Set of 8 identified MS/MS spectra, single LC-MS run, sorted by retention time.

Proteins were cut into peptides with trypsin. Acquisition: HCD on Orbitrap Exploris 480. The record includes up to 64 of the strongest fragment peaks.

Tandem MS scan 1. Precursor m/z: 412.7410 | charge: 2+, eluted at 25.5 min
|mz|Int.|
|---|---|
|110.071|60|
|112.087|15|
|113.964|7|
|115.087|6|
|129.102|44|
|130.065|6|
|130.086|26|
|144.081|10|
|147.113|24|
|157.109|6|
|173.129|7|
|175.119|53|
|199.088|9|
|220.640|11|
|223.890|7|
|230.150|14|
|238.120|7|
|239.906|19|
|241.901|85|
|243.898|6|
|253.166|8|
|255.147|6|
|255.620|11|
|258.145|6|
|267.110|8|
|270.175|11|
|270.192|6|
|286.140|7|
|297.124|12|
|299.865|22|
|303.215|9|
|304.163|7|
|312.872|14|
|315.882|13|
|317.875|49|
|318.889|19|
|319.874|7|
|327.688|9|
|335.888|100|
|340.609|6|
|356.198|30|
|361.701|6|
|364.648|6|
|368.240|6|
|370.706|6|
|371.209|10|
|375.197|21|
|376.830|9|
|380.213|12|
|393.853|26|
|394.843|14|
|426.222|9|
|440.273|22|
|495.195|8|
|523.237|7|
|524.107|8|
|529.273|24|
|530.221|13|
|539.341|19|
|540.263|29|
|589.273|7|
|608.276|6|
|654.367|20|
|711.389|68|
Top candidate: IGDVHKR
ID confidence: almost certain, 99%
Modifications: none; Molecular formula: C35H61N13O10; Share of listed intensity explained: 29%; Measured neutral mass: 823.467 Da
Marked peaks: 711.39 is y6; 110.07 is H immonium; 175.12 is y1; 356.20 is y6++; 440.27 is y3; 654.37 is y5; 539.34 is y4; 112.09 is R-NH3 immonium; 270.18 is y4++; 303.22 is y2; 327.69 is y5++; 286.14 is b3; 258.15 is a3; 157.11 is y1-H2O

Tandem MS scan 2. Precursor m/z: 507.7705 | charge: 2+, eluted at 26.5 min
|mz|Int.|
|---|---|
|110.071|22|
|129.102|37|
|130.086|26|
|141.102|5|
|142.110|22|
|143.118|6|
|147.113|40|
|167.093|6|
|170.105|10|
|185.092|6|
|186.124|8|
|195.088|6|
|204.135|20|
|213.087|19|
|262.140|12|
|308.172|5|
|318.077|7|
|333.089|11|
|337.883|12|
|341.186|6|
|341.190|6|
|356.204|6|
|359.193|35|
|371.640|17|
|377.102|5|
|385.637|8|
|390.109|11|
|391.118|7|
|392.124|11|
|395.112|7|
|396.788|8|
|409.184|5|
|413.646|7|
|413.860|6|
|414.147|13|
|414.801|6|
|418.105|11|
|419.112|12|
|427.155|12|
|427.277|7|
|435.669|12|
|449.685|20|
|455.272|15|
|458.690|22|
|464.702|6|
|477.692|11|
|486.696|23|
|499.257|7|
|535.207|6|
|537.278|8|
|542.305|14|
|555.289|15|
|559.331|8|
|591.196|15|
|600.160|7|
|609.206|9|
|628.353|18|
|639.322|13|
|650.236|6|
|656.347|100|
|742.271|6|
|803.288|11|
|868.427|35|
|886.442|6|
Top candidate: RQAVSNPDK
ID confidence: almost certain, 99%
Modifications: none; Molecular formula: C41H71N15O15; Share of listed intensity explained: 42%; Measured neutral mass: 1013.526 Da
Marked peaks: 656.35 is b6; 147.11 is y1; 129.10 is y1-H2O; 868.43 is b8; 359.19 is y3; 130.09 is y1-NH3; 628.35 is a6; 455.27 is b4; 542.31 is b5; 639.32 is b6-NH3; 262.14 is y2; 499.26 is prec-NH3++; 427.28 is a4; 356.20 is b3; 341.19 is y3-H2O

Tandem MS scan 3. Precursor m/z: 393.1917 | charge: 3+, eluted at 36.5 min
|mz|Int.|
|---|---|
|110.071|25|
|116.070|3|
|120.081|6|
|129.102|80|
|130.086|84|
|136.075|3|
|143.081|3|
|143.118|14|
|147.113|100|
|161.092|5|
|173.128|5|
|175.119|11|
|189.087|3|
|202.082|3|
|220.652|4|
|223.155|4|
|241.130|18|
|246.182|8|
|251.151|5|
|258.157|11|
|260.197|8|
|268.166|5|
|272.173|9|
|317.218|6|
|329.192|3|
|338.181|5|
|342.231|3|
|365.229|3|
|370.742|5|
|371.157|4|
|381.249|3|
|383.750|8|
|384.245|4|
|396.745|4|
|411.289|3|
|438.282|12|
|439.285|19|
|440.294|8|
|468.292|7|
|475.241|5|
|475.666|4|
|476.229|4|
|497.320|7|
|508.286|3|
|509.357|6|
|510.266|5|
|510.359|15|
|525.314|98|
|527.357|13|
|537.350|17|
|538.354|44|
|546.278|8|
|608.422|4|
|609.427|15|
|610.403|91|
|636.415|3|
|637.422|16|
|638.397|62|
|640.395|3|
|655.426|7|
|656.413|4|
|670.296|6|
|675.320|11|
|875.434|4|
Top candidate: TSNSLEAHYR
ID confidence: highly likely, 90%
Modifications: none; Molecular formula: C49H76N16O18; Share of listed intensity explained: 8%; Measured neutral mass: 1176.553 Da
Marked peaks: 110.07 is H immonium; 175.12 is y1; 675.32 is y5; 546.28 is y4; 338.18 is y2; 475.24 is y3; 161.09 is a2; 875.43 is y7; 136.08 is Y immonium; 189.09 is b2

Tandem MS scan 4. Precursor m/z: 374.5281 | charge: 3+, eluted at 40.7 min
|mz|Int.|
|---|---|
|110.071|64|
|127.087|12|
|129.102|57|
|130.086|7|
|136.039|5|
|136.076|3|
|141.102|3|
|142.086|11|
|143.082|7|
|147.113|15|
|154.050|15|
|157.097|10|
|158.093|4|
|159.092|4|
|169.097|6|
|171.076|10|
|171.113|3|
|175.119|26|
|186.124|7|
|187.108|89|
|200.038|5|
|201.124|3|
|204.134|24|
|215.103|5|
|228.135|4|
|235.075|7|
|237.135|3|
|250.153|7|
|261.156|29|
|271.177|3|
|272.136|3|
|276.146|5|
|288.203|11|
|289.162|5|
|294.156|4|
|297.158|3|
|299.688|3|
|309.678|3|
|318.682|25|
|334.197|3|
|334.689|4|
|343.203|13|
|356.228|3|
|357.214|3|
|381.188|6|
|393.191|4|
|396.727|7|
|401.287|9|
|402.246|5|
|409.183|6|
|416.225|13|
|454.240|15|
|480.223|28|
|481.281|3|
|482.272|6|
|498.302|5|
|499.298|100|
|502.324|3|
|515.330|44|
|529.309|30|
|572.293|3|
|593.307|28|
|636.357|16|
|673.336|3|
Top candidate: DVDGVHPINR
ID confidence: almost certain, 99%
Modifications: none; Molecular formula: C47H76N16O16; Share of listed intensity explained: 53%; Measured neutral mass: 1120.562 Da
Marked peaks: 499.30 is y4; 187.11 is a2; 110.07 is H immonium; 129.10 is GV-CO internal; 175.12 is y1; 318.68 is y5++; 636.36 is y5; 454.24 is y8++; 157.10 is GV internal; 250.15 is y4++; 396.73 is y7++; 409.18 is DGVH internal; 482.27 is y4-NH3; 215.10 is b2; 289.16 is y2; 402.25 is y3; 158.09 is y1-NH3; 294.16 is GVH internal; 228.14 is IN internal; 237.14 is VH internal; 272.14 is y2-NH3

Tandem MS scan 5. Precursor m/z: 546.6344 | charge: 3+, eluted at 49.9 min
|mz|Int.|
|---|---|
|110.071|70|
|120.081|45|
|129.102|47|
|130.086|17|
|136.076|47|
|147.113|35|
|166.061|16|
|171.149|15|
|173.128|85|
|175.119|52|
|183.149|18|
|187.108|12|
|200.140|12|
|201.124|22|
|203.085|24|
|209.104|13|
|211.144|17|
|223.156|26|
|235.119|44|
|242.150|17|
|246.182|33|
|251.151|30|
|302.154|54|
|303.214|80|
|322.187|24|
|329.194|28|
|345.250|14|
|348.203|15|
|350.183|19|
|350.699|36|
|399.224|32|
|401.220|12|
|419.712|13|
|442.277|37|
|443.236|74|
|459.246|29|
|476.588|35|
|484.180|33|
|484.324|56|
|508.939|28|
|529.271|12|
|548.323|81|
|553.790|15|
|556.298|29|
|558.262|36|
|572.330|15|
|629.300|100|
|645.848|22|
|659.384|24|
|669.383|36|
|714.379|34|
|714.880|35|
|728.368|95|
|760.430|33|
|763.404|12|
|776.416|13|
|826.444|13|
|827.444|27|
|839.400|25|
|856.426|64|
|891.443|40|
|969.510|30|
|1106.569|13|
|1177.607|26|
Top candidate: LPHIAHIQVADNPGR
ID confidence: almost certain, 99%
Modifications: none; Molecular formula: C72H116N24O20; Share of listed intensity explained: 45%; Measured neutral mass: 1636.881 Da
Marked peaks: 629.30 is y6; 728.37 is y7; 443.24 is y4; 110.07 is H immonium; 856.43 is y8; 175.12 is y1; 558.26 is y5; 669.38 is b6; 714.88 is y13++ isotope; 476.59 is y13+++; 714.38 is y13++; 969.51 is y9; 459.25 is HIAH internal; 556.30 is PHIAH internal; 508.94 is y14+++; 329.19 is y3; 1177.61 is y11; 839.40 is y8-NH3; 322.19 is HIA internal; 645.85 is y12++; 183.15 is a2; 211.14 is b2; 348.20 is b3; 553.79 is y10++; 1106.57 is y10; 419.71 is y8-H2O++

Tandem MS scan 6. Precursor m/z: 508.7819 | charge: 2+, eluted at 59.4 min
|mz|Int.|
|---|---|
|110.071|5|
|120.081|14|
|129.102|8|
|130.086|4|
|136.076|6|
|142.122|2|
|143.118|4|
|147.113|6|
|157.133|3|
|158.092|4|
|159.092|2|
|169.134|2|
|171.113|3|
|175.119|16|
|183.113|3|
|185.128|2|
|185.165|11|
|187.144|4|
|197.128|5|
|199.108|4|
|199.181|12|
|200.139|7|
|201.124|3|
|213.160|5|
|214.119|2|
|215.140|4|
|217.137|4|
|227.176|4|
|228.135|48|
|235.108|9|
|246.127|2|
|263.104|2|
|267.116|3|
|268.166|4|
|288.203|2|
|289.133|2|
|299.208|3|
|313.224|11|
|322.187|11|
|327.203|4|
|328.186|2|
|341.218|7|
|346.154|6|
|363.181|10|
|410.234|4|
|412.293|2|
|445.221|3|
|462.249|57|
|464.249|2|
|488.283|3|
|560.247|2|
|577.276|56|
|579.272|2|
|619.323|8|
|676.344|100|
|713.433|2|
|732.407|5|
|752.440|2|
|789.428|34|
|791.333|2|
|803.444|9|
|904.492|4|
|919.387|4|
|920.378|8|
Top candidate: GGLIVDVGMR
ID confidence: almost certain, 99%
Modifications: none; Molecular formula: C43H77N13O13S; Share of listed intensity explained: 70%; Measured neutral mass: 1015.549 Da
Marked peaks: 676.34 is y6; 462.25 is y4; 577.28 is y5; 228.14 is b3; 789.43 is y7; 175.12 is y1; 199.18 is LI-CO internal; 185.17 is IV-CO internal; 313.22 is a4; 363.18 is y3; 341.22 is b4; 200.14 is a3; 346.15 is y3-NH3; 213.16 is IV internal; 227.18 is LI internal; 158.09 is y1-NH3; 143.12 is GL-CO internal; 445.22 is y4-NH3; 171.11 is GL internal; 289.13 is y2-NH3; 560.25 is y5-NH3; 328.19 is IVD internal
Probable second peptide in the scan: LTAIMAELR (2+, m/z 509.29): 215.14 is b2; 288.20 is y2; 488.28 is y4; 619.32 is y5; 732.41 is y6; 803.44 is y7; 904.49 is y8

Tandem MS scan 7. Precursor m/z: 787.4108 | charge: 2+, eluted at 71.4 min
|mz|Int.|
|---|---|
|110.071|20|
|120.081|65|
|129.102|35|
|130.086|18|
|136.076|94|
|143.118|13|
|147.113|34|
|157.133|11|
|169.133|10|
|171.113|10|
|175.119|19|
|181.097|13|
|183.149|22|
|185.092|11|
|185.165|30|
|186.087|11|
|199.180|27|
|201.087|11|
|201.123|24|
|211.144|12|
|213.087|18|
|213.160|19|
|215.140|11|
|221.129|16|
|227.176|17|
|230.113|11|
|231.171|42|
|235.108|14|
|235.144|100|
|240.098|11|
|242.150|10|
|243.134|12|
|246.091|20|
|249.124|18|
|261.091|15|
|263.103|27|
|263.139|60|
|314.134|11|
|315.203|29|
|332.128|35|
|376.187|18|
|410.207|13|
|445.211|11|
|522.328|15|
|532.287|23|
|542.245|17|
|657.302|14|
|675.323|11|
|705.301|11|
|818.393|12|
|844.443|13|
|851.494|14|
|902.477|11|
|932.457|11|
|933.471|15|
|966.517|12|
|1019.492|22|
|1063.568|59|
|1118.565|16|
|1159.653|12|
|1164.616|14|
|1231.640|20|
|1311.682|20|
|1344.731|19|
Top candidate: YVFTPDTLDYLVK
ID confidence: almost certain, 99%
Modifications: none; Molecular formula: C76H112N14O22; Share of listed intensity explained: 44%; Measured neutral mass: 1572.807 Da
Marked peaks: 235.14 is a2; 136.08 is Y immonium; 120.08 is F immonium; 263.14 is b2; 1063.57 is y9; 129.10 is y1-H2O; 147.11 is y1; 532.29 is y9++; 1311.68 is y11; 130.09 is y1-NH3; 542.25 is PDTLD internal; 522.33 is y4; 851.49 is y7; 1164.62 is y10; 410.21 is b3; 966.52 is y8; 314.13 is TPD internal

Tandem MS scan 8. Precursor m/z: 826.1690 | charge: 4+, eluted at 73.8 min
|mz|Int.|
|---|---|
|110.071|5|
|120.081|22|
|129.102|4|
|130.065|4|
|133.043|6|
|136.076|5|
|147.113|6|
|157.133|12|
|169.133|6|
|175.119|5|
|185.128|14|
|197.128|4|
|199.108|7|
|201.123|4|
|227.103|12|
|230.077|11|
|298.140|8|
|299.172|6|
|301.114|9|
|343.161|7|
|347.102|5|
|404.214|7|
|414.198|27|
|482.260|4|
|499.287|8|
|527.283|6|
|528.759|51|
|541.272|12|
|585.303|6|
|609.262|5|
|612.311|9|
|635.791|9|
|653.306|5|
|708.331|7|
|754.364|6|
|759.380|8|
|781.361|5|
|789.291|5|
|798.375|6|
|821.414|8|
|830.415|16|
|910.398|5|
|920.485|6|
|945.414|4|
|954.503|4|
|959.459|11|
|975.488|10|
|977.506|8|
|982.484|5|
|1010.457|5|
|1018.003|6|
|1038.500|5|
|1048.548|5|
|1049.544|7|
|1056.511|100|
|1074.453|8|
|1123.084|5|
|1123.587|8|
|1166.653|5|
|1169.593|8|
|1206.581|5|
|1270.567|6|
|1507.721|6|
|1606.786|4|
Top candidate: LANDIGC[Carbamidomethyl]ELAGVLVGHDVEAVIPEAFAHGAEK
ID confidence: highly likely, 90%
Modifications: carbamidomethylation on C7; Molecular formula: C145H229N39O47S; Share of listed intensity explained: 70%; Measured neutral mass: 3300.647 Da
Marked peaks: 1056.51 is y10; 528.76 is y10++; 414.20 is b4; 120.08 is F immonium; 830.42 is y8; 185.13 is b2; 157.13 is a2; 227.10 is PE internal; 541.27 is y5; 230.08 is ND internal; 959.46 is y9; 301.11 is AND internal; 612.31 is y6; 499.29 is a5; 759.38 is y7; 1169.59 is y11; 1123.59 is b22++; 298.14 is PEA internal; 343.16 is NDI internal; 199.11 is PE-CO internal; 404.21 is y4; 527.28 is b5; 299.17 is b3; 585.30 is y11++; 147.11 is y1; 133.04 is C(cam) immonium; 653.31 is PEAFAH internal; 347.10 is GC[Carbamidomethyl]E internal; 1038.50 is y10-H2O; 1123.08 is y22++; 110.07 is H immonium; 129.10 is y1-H2O